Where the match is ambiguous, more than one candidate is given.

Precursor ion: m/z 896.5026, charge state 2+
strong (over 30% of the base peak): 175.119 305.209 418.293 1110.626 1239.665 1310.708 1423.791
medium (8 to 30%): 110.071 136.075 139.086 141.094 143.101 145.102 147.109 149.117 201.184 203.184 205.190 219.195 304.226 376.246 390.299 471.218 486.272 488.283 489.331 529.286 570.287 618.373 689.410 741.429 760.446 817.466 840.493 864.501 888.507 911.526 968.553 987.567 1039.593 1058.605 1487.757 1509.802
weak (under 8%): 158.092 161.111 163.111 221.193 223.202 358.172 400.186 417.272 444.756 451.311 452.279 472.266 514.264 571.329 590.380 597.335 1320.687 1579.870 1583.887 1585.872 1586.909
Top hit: [+304.2054]-IAEAAGAVAVM[+15.9949]ALER (99%)
PTMs: an iTRAQ 8-plex tag on the N-terminus and oxidation on M11
Calculated mass: 1790.9867 Da
Precursor error: +2.2 ppm
Share of listed intensity explained: 46%
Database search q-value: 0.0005
Species: Phaeodactylum tricornutum
Observed mass: 1790.991 Da
Peaks accounted for:
b1 418.293
y1 175.119
y12-CH4SO 1110.626
tag ion 305.209
y13-CH4SO 1239.665
b2 489.331
b3 618.373
y10-CH4SO 968.553
b7 888.507
a1 390.299
b4 689.410
y4 488.283
precursor-CH4SO++ 864.501
b8 987.567
b6 817.466
y8-CH4SO 840.493
b5 760.446
b9 1058.605
y9-CH4SO 911.526
y1-NH3 158.092
a3 590.380

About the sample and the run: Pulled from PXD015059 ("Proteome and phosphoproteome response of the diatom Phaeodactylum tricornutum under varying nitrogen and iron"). Species sampled: Phaeodactylum tricornutum. Digest: trypsin. Mass spectrometer: LTQ Orbitrap Velos.